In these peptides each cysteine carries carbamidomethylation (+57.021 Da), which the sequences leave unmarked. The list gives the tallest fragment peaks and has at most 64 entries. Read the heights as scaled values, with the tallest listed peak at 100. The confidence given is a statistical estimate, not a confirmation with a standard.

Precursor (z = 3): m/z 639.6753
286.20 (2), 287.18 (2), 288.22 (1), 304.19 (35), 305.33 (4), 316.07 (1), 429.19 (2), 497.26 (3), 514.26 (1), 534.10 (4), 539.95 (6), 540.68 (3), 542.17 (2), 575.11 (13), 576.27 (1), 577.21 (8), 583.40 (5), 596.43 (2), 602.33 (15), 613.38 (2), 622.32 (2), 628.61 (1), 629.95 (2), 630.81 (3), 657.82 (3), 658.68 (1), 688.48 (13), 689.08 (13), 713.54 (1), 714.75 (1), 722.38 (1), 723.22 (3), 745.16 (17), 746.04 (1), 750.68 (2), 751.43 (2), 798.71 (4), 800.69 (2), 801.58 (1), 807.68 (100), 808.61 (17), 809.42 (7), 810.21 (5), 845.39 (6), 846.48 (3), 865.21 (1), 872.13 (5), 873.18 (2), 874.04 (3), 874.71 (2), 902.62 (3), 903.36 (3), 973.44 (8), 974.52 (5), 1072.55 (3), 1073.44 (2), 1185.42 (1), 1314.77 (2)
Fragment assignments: 304.19 is y2 +ER, 688.48 is y11^2+, 745.16 is y12^2+ +L, 874.04 is y14^2+ +EE, 902.62 is y15^2+ +G, 602.33 is y15^3+, 807.68 is b14^2+, 872.13 is b15^2+ +E, 751.43 is b7-18, 575.11 is y9^2+ or y4
Possible identities:
1. LGEELVKPIYAERDER	99%
Modifications: none | Theoretical neutral mass: 1916.0003 Da | Explained intensity: 57% | Bonds covered: 6 of 15 | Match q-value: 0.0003

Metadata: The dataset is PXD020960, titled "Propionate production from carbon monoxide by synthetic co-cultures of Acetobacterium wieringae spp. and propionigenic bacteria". Species in the dataset: Acetobacterium wieringae and Anaerotignum neopropionicum DSM 3847. Sample details: strain: Acetobacterium wieringae strain JM + Anaerotignum neopropionicum DSM 3847; material: cell pellet; treatment: carbon monoxide with 20 mM acetate; medium: basal medium with 1 mM formate, 0.1 g/L yeast extract, 20 mM acetate, CO/N2/CO2 (50:30:20) headspace; time: day 4; extract: SDS lysate, in-gel trypsin digest; fraction: gel slice 1. Proteolysis was carried out with trypsin. MS2 spectra: CID, acquired on LTQ Orbitrap. Fragment masses are of low resolution, good to about 0.5 m/z.